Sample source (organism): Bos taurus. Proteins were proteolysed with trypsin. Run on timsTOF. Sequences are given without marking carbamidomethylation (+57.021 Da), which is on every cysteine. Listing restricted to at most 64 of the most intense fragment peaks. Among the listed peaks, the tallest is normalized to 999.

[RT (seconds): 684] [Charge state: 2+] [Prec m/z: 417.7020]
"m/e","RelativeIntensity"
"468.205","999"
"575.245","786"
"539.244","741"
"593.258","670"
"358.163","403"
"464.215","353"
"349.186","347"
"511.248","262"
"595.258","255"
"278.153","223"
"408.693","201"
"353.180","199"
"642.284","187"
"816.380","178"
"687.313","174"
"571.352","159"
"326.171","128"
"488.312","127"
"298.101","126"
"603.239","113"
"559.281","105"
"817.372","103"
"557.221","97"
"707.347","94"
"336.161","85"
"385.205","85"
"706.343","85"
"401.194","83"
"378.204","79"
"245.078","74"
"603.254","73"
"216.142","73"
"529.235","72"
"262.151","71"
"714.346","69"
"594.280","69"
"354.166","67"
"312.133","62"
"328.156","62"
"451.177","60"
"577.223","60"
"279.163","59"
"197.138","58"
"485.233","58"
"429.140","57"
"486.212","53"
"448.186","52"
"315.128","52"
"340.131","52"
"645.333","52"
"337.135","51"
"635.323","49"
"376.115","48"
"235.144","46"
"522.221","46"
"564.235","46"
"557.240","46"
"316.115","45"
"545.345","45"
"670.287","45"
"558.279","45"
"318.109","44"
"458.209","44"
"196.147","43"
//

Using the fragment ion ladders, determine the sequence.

From precursor m/z 417.7020 and charge 2+, the neutral mass comes to 833.389 Da.

y ladder, starting at 19.018 for water plus a proton, read from the C-terminus:
y2 278.153: +259.135 = a gap that may be K + M (this step gives no order)
y3 349.186: +71.033 = A
y4 464.215: +115.029 = D
y5 593.258: +129.043 = E
y6 706.343: +113.085 = L/I
MH+ - last y ion: 128.05 = Q

The steps fix QLEDA<259.135>, where a mass stands for residues that they leave open. Read L as L or I.

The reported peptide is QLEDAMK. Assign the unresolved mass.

The gap of 259.135 is MK, calculated 259.135.
The peptide's calculated mass is 833.395 Da.

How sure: almost certain, 99%
Peak identities: y2 278.153, y3 349.186, y4 464.215, y5 593.258, y6 706.343, b4 486.212, y5-H2O 575.245, b3-H2O 353.180, b3-NH3 354.166, b4-H2O 468.205, b5-H2O 539.244, b6-H2O 670.287, p-H2O++ 408.693, internal-ED 245.078, internal-EDA-H2O 298.101, internal-EDA 316.115, internal-DAM 318.109